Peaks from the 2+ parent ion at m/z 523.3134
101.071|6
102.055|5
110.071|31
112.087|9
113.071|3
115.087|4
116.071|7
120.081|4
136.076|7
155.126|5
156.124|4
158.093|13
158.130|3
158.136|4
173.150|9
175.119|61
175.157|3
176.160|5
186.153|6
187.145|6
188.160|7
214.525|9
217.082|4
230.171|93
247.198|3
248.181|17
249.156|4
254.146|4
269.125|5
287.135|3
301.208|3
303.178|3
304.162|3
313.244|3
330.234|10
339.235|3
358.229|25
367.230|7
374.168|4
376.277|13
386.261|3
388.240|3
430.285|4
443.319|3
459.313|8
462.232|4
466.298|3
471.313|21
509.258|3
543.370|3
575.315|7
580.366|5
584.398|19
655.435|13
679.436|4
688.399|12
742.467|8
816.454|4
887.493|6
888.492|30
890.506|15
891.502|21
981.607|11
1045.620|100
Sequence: [TMT6plex]-QILASER
Chance of being right: 50%
Not ruled out: [TMT6plex]-QLLASER 50%
Leucine and isoleucine cannot be told apart here.
Peak annotations (best match):
175.12	y(1)
304.16	y(2)
462.23	y(4)
575.32	y(5)
688.40	y(6)
358.23	b(1)
471.31	b(2)
584.40	b(3)
655.44	b(4)
742.47	b(5)
158.09	y(1)-NH3
287.14	y(2)-NH3
374.17	y(3)-NH3
330.23	a(1)
443.32	a(2)
1045.62	p
101.07	Q immonium
102.06	E immonium
112.09	R-NH3 immonium
230.17	intact tag

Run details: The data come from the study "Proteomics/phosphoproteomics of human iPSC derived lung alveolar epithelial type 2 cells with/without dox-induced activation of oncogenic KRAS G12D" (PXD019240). The material is from Homo sapiens. Sample details: strain: iPSC line with NKX2-1 GFP and SFTPC tdTomato reporters; material: iPSC-derived alveolar epithelial type 2 cells; genotype: doxycycline-inducible KRAS G12D in AAVS1; extract: whole proteome; tmt mix: doxycycline vs vehicle. Proteins were proteolysed with trypsin. Instrument: Q Exactive HF-X. Fragment m/z values are singly charged equivalents where a charge could be assigned, and as recorded otherwise.